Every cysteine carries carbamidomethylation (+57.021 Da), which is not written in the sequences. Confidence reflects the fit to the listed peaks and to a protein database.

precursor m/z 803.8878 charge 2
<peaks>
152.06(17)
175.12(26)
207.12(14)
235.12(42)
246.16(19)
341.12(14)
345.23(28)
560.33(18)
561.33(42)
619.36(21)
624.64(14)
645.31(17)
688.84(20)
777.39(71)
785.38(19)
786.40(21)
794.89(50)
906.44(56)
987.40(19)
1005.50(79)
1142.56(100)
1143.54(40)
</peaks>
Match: ETPHHVEPGYDGLR
Chance of being right: 99%
Could also be: n/a
Mods: none | Chemical formula: C70H103N21O23 | Theoretical neutral mass: 1605.7536 Da | Matched intensity: 65% | Bonds covered: 7 of 13 | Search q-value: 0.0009 | Protein: Metallo-beta-lactamase domain-containing protein (BruAb1_1003, Q57DD1) | Residues: 254-267 | Measured neutral mass: 1605.761 Da | Order not shown by the fragments: E1-T2, P3-H4, P8-D11, G12-L13
Peak annotations: 175.12 [y1]; 345.23 [y3]; 777.39 [y7]; 906.44 [y8]; 1005.50 [y9]; 1142.56 [y10]; 688.84 [y12++]; 794.89 [precursor-H2O++]; 207.12 [int. PH-CO]; 235.12 [int. PH]

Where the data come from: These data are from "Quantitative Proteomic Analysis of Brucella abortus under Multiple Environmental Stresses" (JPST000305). Organism: Brucella abortus. Proteins were subjected to digestion with trypsin. Recorded on Q Exactive.